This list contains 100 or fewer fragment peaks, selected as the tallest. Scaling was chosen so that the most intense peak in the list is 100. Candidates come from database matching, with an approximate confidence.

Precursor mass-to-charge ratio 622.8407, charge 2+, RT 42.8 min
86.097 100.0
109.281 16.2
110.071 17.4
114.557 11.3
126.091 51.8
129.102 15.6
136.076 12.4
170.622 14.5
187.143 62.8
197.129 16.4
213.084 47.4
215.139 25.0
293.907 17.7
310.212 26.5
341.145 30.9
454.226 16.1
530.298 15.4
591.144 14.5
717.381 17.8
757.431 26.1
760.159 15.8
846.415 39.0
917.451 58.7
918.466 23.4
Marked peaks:
y6: 717.381
y7 +E: 846.415
y8 +A: 917.451
b2 +LT: 215.139
y1-H2O: 129.102
b2-H2O: 197.129
b3-H2O: 310.212
a2: 187.143
imm. L/I: 86.097
imm. K(ac)-NH3: 126.091
Best hit: LTIAEK[+42.0106]EAEAK
Estimated probability: 90%
Error: +0.7 ppm
Bonds covered: 4 of 10
From protein: Bifunctional glutamate/proline--tRNA ligase (Eprs1, Q8CGC7)

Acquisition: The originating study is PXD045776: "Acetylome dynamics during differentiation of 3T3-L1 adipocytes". Organism of origin: Mus musculus. Experimental condition: strain: 3T3-L1; material: differentiating adipocyte cells; extract: acetyl-lysine peptide immunoaffinity enrichment. The sample was digested using trypsin. Data acquired on Q Exactive HF.